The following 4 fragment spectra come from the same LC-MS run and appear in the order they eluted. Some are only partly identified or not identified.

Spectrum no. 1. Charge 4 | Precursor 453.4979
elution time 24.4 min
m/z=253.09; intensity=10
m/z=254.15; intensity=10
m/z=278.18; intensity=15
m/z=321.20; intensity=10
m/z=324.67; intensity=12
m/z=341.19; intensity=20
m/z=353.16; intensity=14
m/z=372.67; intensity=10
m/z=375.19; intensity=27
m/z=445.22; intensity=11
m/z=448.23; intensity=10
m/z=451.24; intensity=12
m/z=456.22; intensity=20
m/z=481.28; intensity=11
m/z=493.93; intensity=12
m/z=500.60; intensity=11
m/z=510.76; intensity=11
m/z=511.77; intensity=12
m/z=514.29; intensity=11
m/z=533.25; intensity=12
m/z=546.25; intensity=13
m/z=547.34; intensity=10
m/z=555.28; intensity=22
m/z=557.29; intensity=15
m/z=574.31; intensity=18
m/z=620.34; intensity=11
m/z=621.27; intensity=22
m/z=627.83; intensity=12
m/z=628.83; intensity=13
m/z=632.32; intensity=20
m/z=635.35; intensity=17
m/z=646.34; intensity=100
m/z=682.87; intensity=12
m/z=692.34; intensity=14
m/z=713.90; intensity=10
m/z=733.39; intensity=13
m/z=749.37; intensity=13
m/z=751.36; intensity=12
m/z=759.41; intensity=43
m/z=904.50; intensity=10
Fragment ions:
- y3, 341.19
- y4, 456.22
- y5, 555.28
- y6, 692.34
- y7, 749.37
- y7(2+), 375.19
- y10(2+), 510.76
Ranking:
* SKPHLNIGTIGHVDHGK isolated at M+1	70%
* SKPHLN[Deamidated]IGTIGHVDHGK	10%
The 1 Da shift has two readings: isotope or deamidation.

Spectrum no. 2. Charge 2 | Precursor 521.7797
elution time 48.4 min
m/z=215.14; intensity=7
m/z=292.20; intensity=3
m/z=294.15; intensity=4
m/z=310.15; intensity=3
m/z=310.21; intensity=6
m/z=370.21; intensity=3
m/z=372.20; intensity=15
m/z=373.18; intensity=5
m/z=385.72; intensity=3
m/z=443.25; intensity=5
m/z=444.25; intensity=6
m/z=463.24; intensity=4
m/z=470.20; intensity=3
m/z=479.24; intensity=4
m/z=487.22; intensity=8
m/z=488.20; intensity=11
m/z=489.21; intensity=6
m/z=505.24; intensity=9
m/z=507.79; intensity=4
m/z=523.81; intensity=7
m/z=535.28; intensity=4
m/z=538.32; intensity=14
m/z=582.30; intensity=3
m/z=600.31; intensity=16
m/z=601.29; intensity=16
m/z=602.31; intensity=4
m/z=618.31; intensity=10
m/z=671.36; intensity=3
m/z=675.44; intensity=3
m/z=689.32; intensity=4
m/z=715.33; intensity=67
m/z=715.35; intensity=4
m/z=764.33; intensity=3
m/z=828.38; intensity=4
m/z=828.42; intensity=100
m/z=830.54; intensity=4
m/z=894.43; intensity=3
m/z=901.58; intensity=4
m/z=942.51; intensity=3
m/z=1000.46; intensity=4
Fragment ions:
- y3, 372.20
- y4, 487.22
- y5, 600.31
- y6, 715.33
- y7, 828.42
- b2, 215.14
- b4, 443.25
- b6, 671.36
- y4-NH3, 470.20
- y5-H2O, 582.30
- b3-H2O, 310.21
- b5-H2O, 538.32
Ranking:
* TLLDIDNT[Dehydrated]R	85%
Mods: dehydration on T8; Stretches of unproven order: T1-L2, N7-R9

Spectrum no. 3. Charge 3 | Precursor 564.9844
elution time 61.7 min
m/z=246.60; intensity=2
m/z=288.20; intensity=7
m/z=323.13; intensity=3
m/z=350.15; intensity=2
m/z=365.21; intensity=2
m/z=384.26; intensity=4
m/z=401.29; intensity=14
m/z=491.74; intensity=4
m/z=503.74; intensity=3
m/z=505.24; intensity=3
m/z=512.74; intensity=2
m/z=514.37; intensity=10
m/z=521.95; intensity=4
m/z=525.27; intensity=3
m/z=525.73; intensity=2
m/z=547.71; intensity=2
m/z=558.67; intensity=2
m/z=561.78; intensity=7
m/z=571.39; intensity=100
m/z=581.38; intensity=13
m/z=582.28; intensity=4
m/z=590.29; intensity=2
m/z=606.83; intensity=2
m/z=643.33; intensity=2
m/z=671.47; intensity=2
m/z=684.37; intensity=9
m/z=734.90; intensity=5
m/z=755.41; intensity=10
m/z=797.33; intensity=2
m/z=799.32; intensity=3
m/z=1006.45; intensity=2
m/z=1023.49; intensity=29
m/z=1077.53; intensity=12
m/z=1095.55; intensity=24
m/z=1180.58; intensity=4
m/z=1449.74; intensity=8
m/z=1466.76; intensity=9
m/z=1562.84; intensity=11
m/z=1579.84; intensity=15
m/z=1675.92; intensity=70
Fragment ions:
- y2, 288.20
- y3, 401.29
- y4, 514.37
- y5, 571.39
- y14, 1466.76
- b6, 684.37
- b7, 755.41
- b10, 1023.49
- b11(2+), 561.78
- b12(2+), 590.29
- y3-NH3, 384.26
- y14-NH3, 1449.74
- y15-NH3, 1562.84
- b10-NH3, 1006.45
- b10-NH3(2+), 503.74
Ranking:
* ILDRGEAGD[Dehydrated]NVGLLLR	85%
Mods: dehydration on D9; Stretches of unproven order: D3-E6, G8-N10, L15-R16

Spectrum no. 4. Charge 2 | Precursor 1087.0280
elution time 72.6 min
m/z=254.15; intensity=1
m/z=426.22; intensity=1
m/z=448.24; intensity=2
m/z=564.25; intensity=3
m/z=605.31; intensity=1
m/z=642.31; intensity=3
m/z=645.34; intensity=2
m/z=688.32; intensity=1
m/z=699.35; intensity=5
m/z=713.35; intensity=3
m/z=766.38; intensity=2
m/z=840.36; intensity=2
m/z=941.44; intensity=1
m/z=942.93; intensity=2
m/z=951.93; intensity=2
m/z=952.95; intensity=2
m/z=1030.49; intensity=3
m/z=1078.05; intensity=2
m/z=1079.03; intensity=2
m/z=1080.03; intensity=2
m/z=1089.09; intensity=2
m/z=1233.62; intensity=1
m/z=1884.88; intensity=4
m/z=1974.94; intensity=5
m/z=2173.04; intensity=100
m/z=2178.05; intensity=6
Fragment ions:
- y4, 448.24
- y6, 699.35
- y14(2+), 766.38
- y20(2+), 1030.49
- b7, 642.31
- b8, 713.35
- b10, 941.44
- y18-NH3, 1884.88
- y18-NH3(2+), 942.93
- b3-H2O, 254.15
- prec, 2173.04
Ranking:
* ISAPSADAPMFVMGVNHETAK	90%
Mods: none; Termini: one end was not made by the enzyme; Stretches of unproven order: S2-D7, P9-M10, F11-V15, N16-H17, E18-K21

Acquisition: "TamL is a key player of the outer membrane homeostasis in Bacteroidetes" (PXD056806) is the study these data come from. This one is from Flavobacterium johnsoniae. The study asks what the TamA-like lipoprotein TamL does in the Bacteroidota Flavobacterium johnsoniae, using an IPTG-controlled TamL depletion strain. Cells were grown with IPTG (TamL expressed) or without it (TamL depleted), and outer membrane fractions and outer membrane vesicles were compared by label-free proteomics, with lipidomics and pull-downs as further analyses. Sample conditions: medium: CYE medium. Digestion protease: trypsin. Mass spectrometer used: timsTOF Pro.